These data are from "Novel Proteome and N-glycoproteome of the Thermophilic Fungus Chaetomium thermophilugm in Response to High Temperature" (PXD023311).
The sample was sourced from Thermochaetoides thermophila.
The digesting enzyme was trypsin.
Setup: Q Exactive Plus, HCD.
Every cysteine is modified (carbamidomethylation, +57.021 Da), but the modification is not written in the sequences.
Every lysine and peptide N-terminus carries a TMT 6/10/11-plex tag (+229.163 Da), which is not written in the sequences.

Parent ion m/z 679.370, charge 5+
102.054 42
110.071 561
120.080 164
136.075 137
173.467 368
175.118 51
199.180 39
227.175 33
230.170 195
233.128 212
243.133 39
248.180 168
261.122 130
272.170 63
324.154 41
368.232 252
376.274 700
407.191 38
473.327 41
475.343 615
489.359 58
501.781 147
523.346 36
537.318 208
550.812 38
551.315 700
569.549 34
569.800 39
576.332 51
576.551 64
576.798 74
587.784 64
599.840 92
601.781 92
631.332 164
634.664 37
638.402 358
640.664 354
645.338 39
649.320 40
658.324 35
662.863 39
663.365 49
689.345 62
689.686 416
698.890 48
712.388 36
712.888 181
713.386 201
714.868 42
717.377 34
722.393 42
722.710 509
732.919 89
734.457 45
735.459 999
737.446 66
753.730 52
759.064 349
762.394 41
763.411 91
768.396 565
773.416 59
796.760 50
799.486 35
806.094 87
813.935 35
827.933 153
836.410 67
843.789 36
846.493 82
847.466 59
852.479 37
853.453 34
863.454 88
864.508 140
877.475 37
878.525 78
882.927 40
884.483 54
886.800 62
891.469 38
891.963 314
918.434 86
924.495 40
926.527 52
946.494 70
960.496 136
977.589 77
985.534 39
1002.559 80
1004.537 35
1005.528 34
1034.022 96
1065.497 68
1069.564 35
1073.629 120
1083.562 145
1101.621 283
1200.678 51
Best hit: YRPEGLGVPPETEAGHFVHILEPYVK [99%]
Formula: C153[13C]8H244N36[15N]2O42
Theoretical neutral mass: 3391.8334 Da
Matched intensity: 72%
Bond coverage: 18 of 25
Species: Chaetomium thermophilum
Observed mass: 3391.814 Da
Labelled peaks:
mz,ion
102.054,imm(E)
110.071,imm(H)
120.080,imm(F)
136.075,imm(Y)
199.180,internal IL-CO
227.175,internal IL
230.170,whole tag
233.128,internal PY-CO
243.133,internal LE
261.122,internal PY
324.154,internal PPE
368.232,y4^2
376.274,y1
475.343,y2
501.781,b7^2
551.315,b8^2
599.840,b9^2
638.402,y3
640.664,b16^3
689.686,b17^3
712.888,b11^2
713.386,b11^2 13C
722.710,b18^3
735.459,y4
763.411,b12^2
768.396,b19^3
806.094,b20^3
827.933,b13^2
843.789,b21^3
846.493,y5-H2O
847.466,y5-NH3
863.454,b14^2
864.508,y5
886.800,b22^3
891.963,b15^2
960.496,b16^2
977.589,y6
985.534,b7-NH3
1002.559,b7
1034.022,b17^2
1073.629,a8
1083.562,b18^2
1101.621,b8